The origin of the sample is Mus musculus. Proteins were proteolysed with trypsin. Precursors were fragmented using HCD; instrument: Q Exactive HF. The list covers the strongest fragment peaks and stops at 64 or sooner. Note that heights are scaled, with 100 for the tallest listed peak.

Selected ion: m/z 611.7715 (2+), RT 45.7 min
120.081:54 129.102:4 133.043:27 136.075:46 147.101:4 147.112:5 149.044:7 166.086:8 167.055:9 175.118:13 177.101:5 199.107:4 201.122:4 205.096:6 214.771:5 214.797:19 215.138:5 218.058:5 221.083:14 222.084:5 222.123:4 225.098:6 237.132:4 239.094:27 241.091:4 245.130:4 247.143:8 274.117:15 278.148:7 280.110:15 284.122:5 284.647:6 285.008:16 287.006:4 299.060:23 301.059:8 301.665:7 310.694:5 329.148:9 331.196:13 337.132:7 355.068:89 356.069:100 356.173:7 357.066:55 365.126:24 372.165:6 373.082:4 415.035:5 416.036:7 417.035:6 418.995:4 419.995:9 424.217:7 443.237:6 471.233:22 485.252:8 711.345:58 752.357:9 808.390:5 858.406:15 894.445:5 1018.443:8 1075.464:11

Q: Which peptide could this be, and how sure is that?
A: {"FGC(+57.02)FPEYFR": 0.99}

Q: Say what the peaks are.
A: y1 (175.118), y3 (485.252), y5 (711.345), y5++ (356.173), y6 (858.406), y7 (1018.443), y8 (1075.464), b2 (205.096), b3 (365.126), a2 (177.101), a3 (337.132), F immonium (120.081), C(cam) immonium (133.043), Y immonium (136.075)

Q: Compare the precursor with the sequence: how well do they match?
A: The m/z calculates to 611.7711, so the error is +0.6 ppm.

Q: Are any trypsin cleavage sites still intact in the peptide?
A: No missed cleavages.

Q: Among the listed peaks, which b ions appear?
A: b2 and b3.

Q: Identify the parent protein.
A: Mucin-2 (Fcgbpl1, E9PVG8), residues 438 to 446.